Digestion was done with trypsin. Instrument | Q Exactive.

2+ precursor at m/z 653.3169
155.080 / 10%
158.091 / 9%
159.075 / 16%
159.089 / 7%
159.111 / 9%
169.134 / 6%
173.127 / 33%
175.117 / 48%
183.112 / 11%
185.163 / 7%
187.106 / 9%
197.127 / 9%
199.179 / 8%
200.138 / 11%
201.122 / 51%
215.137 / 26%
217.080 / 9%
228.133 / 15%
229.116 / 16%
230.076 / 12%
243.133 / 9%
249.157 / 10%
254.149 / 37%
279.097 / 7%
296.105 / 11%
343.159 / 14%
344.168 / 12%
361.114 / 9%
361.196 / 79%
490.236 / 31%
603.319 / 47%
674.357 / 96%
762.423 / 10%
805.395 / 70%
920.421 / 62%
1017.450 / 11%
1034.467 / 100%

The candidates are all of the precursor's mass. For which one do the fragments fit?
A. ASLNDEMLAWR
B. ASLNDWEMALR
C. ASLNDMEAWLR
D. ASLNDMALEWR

Candidate D. How many b and y ions does each candidate match? 6 for A, 5 for B, 6 for C and 9 for D.

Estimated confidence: 0.99
Explained peaks:
  158.091 y1-NH3+
  159.075 b2+
  159.089 immonium W
  173.127 int(SL-CO)
  175.117 y1+
  183.112 int(SL-H2O)
  200.138 int(LN-CO)
  201.122 int(SL)
  215.137 int(LE-CO)
  228.133 int(LN)
  230.076 int(ND)
  243.133 int(LE)
  254.149 b3-H2O+
  343.159 int(LND)
  344.168 y2-NH3+
  361.114 int(NDM)
  361.196 y2+
  490.236 y3+
  603.319 y4+
  674.357 y5+
  805.395 y6+
  920.421 y7+
  1034.467 y8+